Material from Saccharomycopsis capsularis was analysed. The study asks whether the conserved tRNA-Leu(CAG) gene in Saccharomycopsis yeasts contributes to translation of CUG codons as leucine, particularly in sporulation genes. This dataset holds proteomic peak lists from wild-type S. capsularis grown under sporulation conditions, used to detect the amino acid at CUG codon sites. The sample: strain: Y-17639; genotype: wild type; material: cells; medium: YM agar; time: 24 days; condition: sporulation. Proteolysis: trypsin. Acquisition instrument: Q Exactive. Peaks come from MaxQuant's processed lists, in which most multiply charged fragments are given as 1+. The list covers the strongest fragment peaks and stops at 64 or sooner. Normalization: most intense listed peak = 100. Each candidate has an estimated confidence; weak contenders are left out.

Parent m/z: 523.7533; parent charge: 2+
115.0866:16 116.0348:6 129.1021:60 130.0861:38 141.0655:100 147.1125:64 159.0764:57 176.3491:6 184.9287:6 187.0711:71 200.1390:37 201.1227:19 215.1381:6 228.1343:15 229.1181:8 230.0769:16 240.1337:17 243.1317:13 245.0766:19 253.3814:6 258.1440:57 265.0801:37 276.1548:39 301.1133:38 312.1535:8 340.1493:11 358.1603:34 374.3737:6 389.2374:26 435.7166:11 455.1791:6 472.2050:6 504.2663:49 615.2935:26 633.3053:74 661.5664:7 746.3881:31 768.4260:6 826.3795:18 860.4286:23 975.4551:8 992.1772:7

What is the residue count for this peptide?
9 residues in total.

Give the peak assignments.
- 147.1125: y1 +K
- 276.1548: y2 +E
- 389.2374: y3 +I
- 504.2663: y4 +D
- 633.3053: y5 +E
- 746.3881: y6 +L
- 860.4286: y7 +N
- 975.4551: y8 +D
- 187.0711: b2 +AD
- 301.1133: b3 +N
- 129.1021: y1-H2O
- 130.0861: y1-NH3
- 258.1440: y2-H2O
- 615.2935: y5-H2O
- 159.0764: a2
- 200.1390: internal NL-CO
- 201.1227: internal DI-CO
- 215.1381: internal LE-CO
- 228.1343: internal NL
- 229.1181: internal DI
- 230.0769: internal DN
- 243.1317: internal LE
- 245.0766: internal ED
- 340.1493: internal LED-H2O
- 358.1603: internal LED
- 472.2050: internal DNLE

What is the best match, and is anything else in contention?
ADNLEDIEK
Match confidence: very strong
Other contenders: nothing close

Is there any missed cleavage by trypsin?
No, none.

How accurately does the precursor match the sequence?
We calculate m/z 523.7537, so the error is -0.7 ppm.

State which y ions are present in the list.
y1, y2, y3, y4, y5, y6, y7 and y8.

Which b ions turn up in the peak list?
b2 and b3.